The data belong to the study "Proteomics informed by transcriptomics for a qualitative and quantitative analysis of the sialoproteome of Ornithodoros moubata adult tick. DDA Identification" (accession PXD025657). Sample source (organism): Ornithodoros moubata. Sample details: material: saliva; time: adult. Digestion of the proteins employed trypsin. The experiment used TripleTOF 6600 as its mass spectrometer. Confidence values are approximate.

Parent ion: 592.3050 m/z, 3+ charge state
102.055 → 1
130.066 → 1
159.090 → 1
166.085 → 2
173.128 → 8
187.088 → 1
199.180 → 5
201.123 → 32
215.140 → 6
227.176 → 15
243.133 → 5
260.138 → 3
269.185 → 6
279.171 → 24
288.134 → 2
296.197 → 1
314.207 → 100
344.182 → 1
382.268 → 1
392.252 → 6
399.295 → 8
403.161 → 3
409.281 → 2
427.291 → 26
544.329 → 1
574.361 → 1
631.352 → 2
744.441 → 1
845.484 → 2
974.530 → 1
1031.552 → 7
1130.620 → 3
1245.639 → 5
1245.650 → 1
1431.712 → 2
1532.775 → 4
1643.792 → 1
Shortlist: {"LETWDVGETLSHFLK": 0.90}
PTMs: none
Error: -0.3 ppm
Explained intensity: 14%
Backbone bonds with an ion: 10 of 14
Species: Ornithodoros moubata
Measured neutral mass: 1773.893 Da
Stretches of unproven order: L1-E2, H12-K15
Ion assignments: 1031.552 y9, 215.140 a2, 243.133 b2, 1532.775 y13, 1130.620 y10, 845.484 y7, 631.352 y5, 1431.712 y12, 159.090 imm. W, 744.441 y6, 974.530 y8, 1245.650 y11, 1643.792 y14-H2O, 544.329 y4, 344.182 b3, 102.055 imm. E